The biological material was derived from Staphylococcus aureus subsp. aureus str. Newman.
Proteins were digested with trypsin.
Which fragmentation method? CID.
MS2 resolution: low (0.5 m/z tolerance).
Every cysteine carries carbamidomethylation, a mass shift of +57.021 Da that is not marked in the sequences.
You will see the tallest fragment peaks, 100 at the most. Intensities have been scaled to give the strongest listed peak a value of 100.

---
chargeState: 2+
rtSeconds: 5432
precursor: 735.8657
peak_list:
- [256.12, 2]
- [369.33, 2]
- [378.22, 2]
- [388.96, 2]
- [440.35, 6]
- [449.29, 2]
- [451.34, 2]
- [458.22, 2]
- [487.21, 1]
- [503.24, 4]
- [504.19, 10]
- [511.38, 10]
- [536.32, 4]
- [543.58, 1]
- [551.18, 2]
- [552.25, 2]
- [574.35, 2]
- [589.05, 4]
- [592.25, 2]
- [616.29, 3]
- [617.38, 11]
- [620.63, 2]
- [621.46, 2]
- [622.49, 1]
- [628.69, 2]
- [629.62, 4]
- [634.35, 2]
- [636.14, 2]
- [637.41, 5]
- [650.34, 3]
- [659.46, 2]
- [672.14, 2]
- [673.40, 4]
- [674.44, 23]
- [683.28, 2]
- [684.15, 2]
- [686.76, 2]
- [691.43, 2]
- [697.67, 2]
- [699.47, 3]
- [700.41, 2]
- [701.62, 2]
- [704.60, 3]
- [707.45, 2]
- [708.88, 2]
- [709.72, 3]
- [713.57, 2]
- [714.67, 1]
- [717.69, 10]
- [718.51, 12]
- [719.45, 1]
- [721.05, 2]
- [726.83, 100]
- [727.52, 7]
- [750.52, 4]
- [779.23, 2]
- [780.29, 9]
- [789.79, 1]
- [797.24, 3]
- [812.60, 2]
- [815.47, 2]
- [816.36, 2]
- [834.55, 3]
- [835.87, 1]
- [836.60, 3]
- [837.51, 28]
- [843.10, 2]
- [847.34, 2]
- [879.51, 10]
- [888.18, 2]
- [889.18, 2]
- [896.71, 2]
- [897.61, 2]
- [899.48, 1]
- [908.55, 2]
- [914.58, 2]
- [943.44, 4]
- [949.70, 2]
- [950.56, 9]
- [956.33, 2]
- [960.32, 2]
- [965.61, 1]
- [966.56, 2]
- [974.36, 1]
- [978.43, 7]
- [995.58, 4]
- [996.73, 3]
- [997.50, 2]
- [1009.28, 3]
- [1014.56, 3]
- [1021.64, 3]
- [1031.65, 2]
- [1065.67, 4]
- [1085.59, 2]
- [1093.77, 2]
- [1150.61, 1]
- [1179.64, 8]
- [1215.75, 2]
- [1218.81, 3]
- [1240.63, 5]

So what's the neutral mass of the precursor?
Using (m/z − 1.00728) × 2, the mass is 1469.717 Da.

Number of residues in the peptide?
12 residues long.

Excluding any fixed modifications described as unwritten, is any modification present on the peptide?
Yes, the peptide is modified: a heavy SILAC label on R12.

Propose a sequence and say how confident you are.
1. QYNDLYYAALAR[Label:13C(6)15N(4)] (almost certain, 99%)

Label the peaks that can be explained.
  369.33 y3+
  440.35 y4+
  511.38 y5+
  674.44 y6+
  837.51 y7+
  950.56 y8+
  1065.67 y9+
  1179.64 y10+
  634.35 b5+
  503.24 b4-H2O+
  504.19 b4-NH3+
  616.29 b5-H2O+
  617.38 b5-NH3+
  780.29 b6-NH3+
  943.44 b7-NH3+
  1014.56 b8-NH3+
  726.83 p-H2O++